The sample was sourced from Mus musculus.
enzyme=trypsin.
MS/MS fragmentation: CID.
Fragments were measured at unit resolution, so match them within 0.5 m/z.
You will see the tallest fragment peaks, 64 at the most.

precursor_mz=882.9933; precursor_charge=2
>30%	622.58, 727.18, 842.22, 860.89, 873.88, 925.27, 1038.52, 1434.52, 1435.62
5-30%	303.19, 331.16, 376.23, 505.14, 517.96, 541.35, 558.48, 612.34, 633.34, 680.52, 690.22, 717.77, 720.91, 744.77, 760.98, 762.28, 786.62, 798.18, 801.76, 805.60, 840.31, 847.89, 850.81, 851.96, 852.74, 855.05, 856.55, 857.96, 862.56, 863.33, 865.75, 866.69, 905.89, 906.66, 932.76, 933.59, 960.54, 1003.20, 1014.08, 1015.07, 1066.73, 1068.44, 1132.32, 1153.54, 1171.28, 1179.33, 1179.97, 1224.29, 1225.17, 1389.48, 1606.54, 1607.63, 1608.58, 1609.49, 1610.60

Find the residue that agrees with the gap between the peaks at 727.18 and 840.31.
The spacing comes out at 113.13. That corresponds to leucine or isoleucine (L/I), residue mass 113.08.

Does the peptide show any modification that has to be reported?
Reportable modification: yes; a TMT 6/10/11-plex tag on the N-terminus and a TMT 6/10/11-plex tag on K11.

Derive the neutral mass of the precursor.
1763.972 Da, i.e. (m/z − 1.00728) × 2.

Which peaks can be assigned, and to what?
376.23,y1
505.14,y2
633.34,y3
762.28,y4
925.27,y5
1038.52,y6
1153.54,y7
1224.29,y8
1434.52,y10
717.77,y10++
331.16,b1
541.35,b3
612.34,b4
727.18,b5
840.31,b6
1003.20,b7
1132.32,b8
1389.48,b10
303.19,a1
873.88,precursor-H2O++
1225.17,y8 isotope
1435.62,y10 isotope

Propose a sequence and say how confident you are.
1. [TMT6plex]-TPIADIYEQEK[TMT6plex] (0.99)

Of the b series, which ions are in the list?
b1, b3, b4, b5, b6, b7, b8 and b10.

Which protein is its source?
Microtubule-associated protein 1 light chain 3 alpha (Map1lc3a, Q91VR7), residues 93 to 103.